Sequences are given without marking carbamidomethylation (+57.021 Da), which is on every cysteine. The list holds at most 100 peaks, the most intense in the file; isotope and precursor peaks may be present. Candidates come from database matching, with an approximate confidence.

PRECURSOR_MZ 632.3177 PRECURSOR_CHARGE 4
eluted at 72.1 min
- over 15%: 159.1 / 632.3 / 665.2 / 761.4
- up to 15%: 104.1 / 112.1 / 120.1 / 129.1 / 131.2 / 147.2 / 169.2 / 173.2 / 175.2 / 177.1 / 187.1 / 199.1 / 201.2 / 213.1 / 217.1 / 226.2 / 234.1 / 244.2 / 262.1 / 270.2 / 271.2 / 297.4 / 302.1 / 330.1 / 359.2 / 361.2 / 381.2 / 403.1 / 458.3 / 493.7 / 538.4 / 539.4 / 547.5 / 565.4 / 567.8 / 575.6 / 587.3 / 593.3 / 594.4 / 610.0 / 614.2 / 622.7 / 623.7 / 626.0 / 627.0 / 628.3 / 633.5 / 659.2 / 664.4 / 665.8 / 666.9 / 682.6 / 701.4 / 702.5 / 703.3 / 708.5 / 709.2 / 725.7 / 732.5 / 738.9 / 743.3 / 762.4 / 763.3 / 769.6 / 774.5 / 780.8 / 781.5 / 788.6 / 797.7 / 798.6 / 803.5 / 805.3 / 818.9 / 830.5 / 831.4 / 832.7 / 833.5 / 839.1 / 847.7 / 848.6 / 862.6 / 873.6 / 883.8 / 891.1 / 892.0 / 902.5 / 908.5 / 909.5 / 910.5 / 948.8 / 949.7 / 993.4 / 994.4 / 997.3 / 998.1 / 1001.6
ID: SVDTMPDGSVSSPLKDDEKHLLR [99%]
Mods: none
Elemental formula: C106H176N30O39S
Intensity explained: 30%
Cleavages seen: 13 of 22
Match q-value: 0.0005
Protein match: ATP-dependent RNA helicase TDRD9 (Tdrd9, Q14BI7)
Position in protein: 1108-1130
Neutral mass: 2525.242 Da
Order not shown by the fragments: S1-V2, P13-K19
Annotation: 175.2 is y1 +R; 201.2 is y3++ +LL; 538.4 is y4 +H; 682.6 is y11++; 769.6 is y13++ +SS; 818.9 is y14++ +V; 862.6 is y15++ +S; 575.6 is y15+++; 891.1 is y16++ +G; 948.8 is y17++ +D; 997.3 is y18++ +P; 665.2 is y18+++; 187.1 is b2 +SV; 302.1 is b3 +D; 403.1 is b4 +T; 803.5 is b8; 159.1 is a2; 270.2 is y2-H2O or y4++; 104.1 is Imm-M

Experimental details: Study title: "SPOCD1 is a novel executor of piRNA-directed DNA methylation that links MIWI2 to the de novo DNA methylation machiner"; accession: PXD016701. The sample derives from Mus musculus. Protease for the digest: trypsin. The spectra come from Orbitrap Fusion Lumos, and fragmentation was by HCD. Fragments were measured at unit resolution, so match them within 0.5 m/z.